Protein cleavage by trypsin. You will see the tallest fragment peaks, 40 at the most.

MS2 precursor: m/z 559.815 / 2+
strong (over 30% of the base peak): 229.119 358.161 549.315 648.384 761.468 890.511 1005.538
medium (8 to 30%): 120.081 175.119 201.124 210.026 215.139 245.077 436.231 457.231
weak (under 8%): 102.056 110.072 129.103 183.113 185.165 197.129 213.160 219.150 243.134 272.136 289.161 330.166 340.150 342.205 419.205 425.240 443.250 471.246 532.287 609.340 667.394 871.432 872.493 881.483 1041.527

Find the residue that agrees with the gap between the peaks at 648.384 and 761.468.
The peaks are 113.084 apart, matching leucine or isoleucine (L/I) with residue mass 113.084.

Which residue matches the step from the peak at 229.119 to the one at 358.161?
Here the gap is 129.042, a match for glutamate (E) with its residue mass of 129.043.

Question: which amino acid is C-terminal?
Arginine, i.e. R.

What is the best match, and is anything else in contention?
IDEIVLFNR 0.99

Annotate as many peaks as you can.
102.056: imm(E) | 120.081: imm(F) | 175.119: y1 | 185.165: internal-IV-CO | 201.124: a2 | 213.160: internal-IV | 215.139: internal-EI-CO | 229.119: b2 | 243.134: internal-EI | 245.077: internal-DE | 272.136: y2-NH3 | 289.161: y2 | 330.166: a3 | 340.150: b3-H2O | 342.205: internal-EIV | 358.161: b3 | 419.205: y3-NH3 | 436.231: y3 | 443.250: a4 | 457.231: internal-DEIV | 471.246: b4 | 532.287: y4-NH3 | 549.315: y4 | 648.384: y5 | 761.468: y6 | 872.493: y7-H2O | 890.511: y7 | 1005.538: y8

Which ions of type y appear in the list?
y1, y2, y3, y4, y5, y6, y7 and y8.

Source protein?
ATPase with chaperone activity, putative (ACA1_369850, L8GZ67), residues 639 to 647.

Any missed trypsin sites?
None.